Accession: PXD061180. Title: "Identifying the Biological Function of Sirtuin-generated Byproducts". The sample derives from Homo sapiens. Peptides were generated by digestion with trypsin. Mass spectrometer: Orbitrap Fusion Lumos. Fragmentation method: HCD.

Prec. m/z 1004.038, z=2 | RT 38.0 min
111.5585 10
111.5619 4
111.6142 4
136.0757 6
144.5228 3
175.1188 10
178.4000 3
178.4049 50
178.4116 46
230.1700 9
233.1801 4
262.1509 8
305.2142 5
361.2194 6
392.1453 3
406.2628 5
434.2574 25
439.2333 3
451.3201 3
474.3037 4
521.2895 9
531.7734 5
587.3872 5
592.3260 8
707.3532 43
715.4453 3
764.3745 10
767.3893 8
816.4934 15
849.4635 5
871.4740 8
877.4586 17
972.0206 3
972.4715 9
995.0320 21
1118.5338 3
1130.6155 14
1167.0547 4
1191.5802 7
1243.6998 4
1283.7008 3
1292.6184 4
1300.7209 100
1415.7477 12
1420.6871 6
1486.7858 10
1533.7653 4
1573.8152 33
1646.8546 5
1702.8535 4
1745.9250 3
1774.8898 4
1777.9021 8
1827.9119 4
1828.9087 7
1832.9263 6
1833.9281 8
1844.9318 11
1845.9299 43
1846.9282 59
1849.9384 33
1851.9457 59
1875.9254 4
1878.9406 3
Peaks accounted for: 175.1188 is y1 | 262.1509 is y2 | 305.2142 is intact tag | 361.2194 is y3 | 406.2628 is a1 | 434.2574 is b1 | 474.3037 is y4 | 521.2895 is b2 | 587.3872 is y5 | 592.3260 is b3 | 707.3532 is b4 | 715.4453 is y6 | 764.3745 is b5 | 816.4934 is y7 | 849.4635 is a6 | 877.4586 is b6 | 995.0320 is prec-H2O(2+) | 1130.6155 is y10 | 1191.5802 is b9 | 1243.6998 is y11 | 1283.7008 is y12-NH3 | 1292.6184 is b10 | 1300.7209 is y12 | 1415.7477 is y13 | 1420.6871 is b11 | 1486.7858 is y14 | 1533.7653 is b12 | 1573.8152 is y15 | 1646.8546 is b13 | 1745.9250 is b14
Match: [TMTpro]-ESADGLQGETQLLVSR
Estimated confidence: very strong
PTMs: a TMTpro tag on the N-terminus
Formula: C78[13C]7H144N22[15N]2O31
Calculated monoisotopic mass: 2006.0605 Da
Share of listed intensity explained: 48%
Bonds covered: 13 of 15
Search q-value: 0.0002
Protein match: Proliferation marker protein Ki-67 (MKI67, P46013)
Residues: 275-290
Taxon: Homo sapiens
Residues the ladder does not order: Q7-E9